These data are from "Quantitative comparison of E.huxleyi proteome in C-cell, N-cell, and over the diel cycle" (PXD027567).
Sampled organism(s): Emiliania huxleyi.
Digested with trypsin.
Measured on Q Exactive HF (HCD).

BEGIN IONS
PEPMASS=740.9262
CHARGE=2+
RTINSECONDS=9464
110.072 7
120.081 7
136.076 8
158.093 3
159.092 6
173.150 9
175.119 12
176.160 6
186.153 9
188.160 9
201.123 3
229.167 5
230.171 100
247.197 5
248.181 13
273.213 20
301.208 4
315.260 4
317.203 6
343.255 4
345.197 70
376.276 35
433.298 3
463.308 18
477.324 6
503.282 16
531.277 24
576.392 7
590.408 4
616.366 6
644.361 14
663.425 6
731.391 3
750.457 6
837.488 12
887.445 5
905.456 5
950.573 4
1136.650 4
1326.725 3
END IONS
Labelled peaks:
159.092 imm(W)
201.123 internal-LS
230.171 intact tag
317.203 a1
345.197 b1
376.276 y1
463.308 y2
503.282 a2
531.277 b2
576.392 y3
616.366 a3
644.361 b3
663.425 y4
731.391 b4
750.457 y5
837.488 y6
887.445 b6-H2O
905.456 b6
950.573 y7
1136.650 y8
Leading candidate: [TMT6plex]-DWLSSSLSK[TMT6plex] 0.99
PTMs: a TMT 6/10/11-plex tag on the N-terminus and a TMT 6/10/11-plex tag on K9 | Molecular formula: C61[13C]8H111N13[15N]2O20 | Monoisotopic mass: 1479.8339 Da | Explained intensity: 71% | Cleavages seen: 8 of 8 | Precursor neutral mass: 1479.838 Da | Specificity: one end was not made by the enzyme